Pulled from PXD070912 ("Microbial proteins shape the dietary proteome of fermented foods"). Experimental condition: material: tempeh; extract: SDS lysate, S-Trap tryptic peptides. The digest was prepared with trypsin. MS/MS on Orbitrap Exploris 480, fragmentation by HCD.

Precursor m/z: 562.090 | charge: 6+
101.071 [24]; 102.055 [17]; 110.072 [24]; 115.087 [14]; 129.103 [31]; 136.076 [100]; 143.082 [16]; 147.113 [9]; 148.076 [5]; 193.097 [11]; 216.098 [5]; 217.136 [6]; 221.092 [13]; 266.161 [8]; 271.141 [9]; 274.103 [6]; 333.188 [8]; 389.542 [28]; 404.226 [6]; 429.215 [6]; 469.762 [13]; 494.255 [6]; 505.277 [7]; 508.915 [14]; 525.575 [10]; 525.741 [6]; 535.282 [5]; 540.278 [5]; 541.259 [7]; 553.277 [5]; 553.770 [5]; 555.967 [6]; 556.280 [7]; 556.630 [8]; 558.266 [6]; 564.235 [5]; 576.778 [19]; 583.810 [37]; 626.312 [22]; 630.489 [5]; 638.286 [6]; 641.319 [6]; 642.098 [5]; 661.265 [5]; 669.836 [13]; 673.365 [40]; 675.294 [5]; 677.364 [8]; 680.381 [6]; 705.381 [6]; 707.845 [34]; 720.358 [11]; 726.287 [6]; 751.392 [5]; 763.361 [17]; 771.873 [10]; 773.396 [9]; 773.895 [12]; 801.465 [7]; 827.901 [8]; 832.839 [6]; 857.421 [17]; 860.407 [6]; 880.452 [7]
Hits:
  YGPGYHDTDYGHGHGVGGTTGDPMHKPATAGTR	strong, 90%
Cleavages seen: 14 of 32; Order not shown by the fragments: Y1-G2, P3-H6, D7-V16, G17-T19, P27-A28, G31-R33
Fragment annotation:
ion	m/z
Imm-H	110.072
Imm-Y	136.076
a_2	193.097
internal GGT	216.098
b_2	221.092
internal HK	266.161
internal GVGG	271.141
internal TGD	274.103
y_3	333.188
y_11+++	389.542
y_4	404.226
y_9++	469.762
internal PMHK	494.255
y_5	505.277
y_10++	535.282
y_11++	583.810
y_12++	641.319
y_13++	669.836
y_7	673.365
b_6	675.294
y_14++	720.358
y_8	801.465
y_17++	827.901